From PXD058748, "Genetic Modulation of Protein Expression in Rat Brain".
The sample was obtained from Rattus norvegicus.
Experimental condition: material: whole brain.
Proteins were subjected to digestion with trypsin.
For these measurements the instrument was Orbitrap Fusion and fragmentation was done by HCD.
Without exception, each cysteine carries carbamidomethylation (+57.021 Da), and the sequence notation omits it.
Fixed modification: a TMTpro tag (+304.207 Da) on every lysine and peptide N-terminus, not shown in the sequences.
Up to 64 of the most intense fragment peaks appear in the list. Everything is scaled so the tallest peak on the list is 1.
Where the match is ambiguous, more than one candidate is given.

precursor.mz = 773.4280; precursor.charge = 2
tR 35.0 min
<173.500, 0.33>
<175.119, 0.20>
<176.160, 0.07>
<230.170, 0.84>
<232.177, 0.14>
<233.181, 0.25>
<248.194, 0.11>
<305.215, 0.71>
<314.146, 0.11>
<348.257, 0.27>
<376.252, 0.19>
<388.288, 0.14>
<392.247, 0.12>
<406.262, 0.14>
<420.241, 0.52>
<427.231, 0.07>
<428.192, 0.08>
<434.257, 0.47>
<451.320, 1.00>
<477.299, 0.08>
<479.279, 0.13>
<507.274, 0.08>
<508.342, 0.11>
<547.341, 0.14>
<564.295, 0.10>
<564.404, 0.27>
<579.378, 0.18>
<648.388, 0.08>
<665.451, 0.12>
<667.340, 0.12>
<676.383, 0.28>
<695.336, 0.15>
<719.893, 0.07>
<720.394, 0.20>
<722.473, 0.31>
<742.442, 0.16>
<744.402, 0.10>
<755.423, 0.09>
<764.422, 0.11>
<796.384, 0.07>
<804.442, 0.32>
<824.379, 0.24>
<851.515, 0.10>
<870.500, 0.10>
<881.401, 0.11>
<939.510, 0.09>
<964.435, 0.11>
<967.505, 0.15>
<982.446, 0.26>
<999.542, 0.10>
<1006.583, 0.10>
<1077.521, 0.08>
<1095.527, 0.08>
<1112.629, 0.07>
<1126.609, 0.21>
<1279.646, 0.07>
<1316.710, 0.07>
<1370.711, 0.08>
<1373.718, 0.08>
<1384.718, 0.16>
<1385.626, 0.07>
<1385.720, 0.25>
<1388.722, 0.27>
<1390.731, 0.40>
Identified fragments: 305.215 (whole tag); 392.247 (a1); 420.241 (b1); 451.320 (y1); 479.279 (a2); 507.274 (b2); 564.295 (b3); 564.404 (y2); 665.451 (y3); 667.340 (a4); 695.336 (b4); 722.473 (y4); 764.422 (parent-H2O(2+)); 796.384 (a5); 824.379 (b5); 851.515 (y5); 881.401 (b6); 964.435 (b7-H2O); 982.446 (b7); 1077.521 (b8-H2O); 1095.527 (b8); 1126.609 (y8)
Rank 1: DSGMEGTLK
Match probability: 0.99
Competing matches: none in contention
PTMs: only the fixed ones; Theoretical neutral mass: 1544.8365 Da; Precursor mass error: +3.2 ppm; Protein: Protein phosphatase 1, regulatory subunit 13B (Ppp1r13b, A0ABK0LM46); Taxon: Rattus norvegicus; Measured neutral mass: 1544.841 Da; Residues whose order the peaks leave open: none